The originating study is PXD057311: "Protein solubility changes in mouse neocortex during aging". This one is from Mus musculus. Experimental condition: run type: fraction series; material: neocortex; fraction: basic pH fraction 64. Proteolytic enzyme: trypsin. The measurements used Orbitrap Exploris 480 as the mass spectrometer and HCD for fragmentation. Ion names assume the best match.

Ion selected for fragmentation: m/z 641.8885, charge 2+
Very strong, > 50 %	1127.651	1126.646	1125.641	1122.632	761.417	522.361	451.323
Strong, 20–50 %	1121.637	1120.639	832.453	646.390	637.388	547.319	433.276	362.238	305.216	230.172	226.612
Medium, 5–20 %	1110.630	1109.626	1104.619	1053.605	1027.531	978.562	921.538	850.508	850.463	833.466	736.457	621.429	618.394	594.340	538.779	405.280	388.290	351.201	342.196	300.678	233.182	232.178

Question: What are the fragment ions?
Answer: 451.323 (y1), 522.361 (y2), 637.388 (y3), 736.457 (y4), 850.508 (y5), 921.538 (y6), 362.238 (b1), 433.276 (b2), 547.319 (b3), 646.390 (b4), 761.417 (b5), 832.453 (b6), 833.466 (y5-NH3), 405.280 (a2), 618.394 (a4), 305.216 (tag ion)

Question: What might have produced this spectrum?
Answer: (+304.21)-GANVDAK(+304.21) [confident, 99%]

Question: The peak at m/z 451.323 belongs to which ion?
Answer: m/z: 451.323 | Ion: y1 | Description: the last residue (K), charge 1+

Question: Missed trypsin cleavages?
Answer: None were missed.

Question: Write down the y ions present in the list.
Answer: y1, y2, y3, y4, y5 and y6.